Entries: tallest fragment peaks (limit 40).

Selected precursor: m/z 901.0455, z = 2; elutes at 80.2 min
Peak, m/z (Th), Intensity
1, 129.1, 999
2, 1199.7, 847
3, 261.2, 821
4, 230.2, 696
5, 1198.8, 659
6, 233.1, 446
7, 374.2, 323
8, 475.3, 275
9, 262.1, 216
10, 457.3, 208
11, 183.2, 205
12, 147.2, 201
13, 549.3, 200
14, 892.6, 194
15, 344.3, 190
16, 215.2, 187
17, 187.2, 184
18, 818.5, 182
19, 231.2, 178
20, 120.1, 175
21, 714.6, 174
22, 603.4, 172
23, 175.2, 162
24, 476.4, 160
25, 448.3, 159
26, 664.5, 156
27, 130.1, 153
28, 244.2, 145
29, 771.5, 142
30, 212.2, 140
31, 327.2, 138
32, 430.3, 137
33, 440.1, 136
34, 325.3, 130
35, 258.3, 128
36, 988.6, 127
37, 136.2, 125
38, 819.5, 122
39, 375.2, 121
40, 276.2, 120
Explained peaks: y1 +K = 147.2 | y2 +E = 276.2 | y4 +TA = 448.3 | y5 +T = 549.3 | y8 +GVL = 818.5 | y10 +GI = 988.6 | y12 +PL = 1198.8 | y14^2 +TK = 714.6 | b2 +LF = 261.2 | b3 +L = 374.2 | b4 +T = 475.3 | b5 +K = 603.4 | y1-18 = 129.1 | y2-18 = 258.3 | y4-18 = 430.3 | b2-17 = 244.2 | b4-18 = 457.3 | a2 = 233.1 | immonium F = 120.1 | y8+i = 819.5
Top hit: LFLTKPLGIGVLTTAEK (99%)
PTMs: none
Elemental formula: C85H145N19O23
Monoisotopic mass: 1800.0761 Da
Precursor mass error: +0.2 ppm
Share of listed intensity explained: 56%
Bond coverage: 10 of 16
Residues the ladder does not order: L1-F2, P6-L7, G8-I9, G10-L12, T14-A15

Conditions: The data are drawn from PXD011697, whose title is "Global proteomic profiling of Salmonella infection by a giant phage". The specimen is from Salmonella phage SPN3US. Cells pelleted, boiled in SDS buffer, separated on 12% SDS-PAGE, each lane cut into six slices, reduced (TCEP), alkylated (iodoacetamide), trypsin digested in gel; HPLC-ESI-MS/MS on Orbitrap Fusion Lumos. Sample conditions: material: cells; medium: M9CA medium with glucose. Digested with trypsin. Instrument used: Orbitrap Fusion Lumos. The fragment scans are low resolution (about ±0.5 m/z).